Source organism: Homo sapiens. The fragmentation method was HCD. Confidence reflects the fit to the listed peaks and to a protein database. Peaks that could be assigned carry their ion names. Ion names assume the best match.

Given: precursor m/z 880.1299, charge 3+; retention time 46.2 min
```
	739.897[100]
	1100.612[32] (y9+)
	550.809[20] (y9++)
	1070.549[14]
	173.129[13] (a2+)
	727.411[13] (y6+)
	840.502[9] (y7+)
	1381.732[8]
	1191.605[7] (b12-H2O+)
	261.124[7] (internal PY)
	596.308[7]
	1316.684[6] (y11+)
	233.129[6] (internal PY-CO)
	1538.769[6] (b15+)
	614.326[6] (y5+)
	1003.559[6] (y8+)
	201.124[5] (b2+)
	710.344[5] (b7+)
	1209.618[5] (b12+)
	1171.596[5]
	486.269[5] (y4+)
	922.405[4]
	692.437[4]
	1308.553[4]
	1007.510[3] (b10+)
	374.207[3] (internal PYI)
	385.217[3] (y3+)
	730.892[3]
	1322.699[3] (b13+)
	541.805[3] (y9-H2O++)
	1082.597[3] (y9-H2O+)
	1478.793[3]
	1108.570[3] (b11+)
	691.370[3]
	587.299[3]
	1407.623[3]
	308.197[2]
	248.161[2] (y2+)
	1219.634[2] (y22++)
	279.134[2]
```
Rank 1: SLGN[+0.9840]SLHPTVTTISEPYIIQTHTK [99%]
Molecular formula: C117H188N30O39
Precursor mass error: +1.1 ppm
Bonds covered: 14 of 23
Protein: Leucine-rich repeat-containing protein 4 (LRRC4, Q9HBW1)
Protein positions: 622-645
Organism: Homo sapiens
Residues the ladder does not order: S1-L2, G3-H7, P8-V10, S14-E15, T23-K24